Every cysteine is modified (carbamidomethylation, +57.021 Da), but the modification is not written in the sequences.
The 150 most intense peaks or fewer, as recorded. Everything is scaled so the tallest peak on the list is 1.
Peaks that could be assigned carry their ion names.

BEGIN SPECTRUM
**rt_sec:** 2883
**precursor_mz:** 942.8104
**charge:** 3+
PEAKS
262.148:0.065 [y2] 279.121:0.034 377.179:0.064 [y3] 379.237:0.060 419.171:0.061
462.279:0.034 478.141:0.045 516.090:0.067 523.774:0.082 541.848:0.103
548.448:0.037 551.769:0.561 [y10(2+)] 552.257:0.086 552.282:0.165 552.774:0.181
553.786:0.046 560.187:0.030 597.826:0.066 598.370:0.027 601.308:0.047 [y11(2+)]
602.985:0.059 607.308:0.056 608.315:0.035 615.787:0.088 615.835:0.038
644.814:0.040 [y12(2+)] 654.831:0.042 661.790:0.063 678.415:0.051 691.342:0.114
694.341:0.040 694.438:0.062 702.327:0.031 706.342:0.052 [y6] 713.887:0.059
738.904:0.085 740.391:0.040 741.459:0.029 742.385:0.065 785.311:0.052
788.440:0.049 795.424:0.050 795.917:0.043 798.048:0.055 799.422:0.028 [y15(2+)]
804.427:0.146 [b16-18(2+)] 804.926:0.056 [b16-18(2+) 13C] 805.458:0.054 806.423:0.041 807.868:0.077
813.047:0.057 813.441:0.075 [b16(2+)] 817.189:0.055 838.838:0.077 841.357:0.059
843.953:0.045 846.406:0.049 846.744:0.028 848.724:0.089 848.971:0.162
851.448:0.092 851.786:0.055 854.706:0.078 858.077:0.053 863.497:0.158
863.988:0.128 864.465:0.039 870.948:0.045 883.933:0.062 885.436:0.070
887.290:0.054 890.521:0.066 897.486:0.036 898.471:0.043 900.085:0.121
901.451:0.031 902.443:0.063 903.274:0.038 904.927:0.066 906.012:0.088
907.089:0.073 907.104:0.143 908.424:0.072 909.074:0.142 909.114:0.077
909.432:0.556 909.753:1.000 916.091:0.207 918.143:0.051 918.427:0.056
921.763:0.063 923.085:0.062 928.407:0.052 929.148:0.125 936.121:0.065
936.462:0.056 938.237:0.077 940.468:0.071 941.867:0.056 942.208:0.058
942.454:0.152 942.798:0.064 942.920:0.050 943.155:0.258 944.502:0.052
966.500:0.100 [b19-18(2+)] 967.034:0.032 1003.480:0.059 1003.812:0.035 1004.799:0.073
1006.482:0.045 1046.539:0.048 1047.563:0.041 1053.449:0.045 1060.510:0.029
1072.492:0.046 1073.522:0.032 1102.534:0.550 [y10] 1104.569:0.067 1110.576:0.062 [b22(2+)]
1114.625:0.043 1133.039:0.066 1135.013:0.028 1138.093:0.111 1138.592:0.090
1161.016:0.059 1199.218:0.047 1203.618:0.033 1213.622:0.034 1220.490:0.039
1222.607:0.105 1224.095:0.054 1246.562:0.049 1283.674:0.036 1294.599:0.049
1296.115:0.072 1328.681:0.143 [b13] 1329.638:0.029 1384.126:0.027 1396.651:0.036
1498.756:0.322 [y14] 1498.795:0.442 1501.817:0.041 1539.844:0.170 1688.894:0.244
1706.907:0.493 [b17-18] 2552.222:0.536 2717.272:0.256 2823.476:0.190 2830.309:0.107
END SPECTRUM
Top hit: NVGLDDSAKELSVPISVPQGNVETDSR
Estimated confidence: toss-up
Competing matches: nothing close

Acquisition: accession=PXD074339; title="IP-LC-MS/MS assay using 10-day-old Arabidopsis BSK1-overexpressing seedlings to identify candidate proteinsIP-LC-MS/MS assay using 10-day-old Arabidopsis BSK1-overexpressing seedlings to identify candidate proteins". Organism(s): Arabidopsis thaliana. The proteins were cleaved with trypsin. Fragmentation was carried out by CID, with timsTOF Pro as the instrument.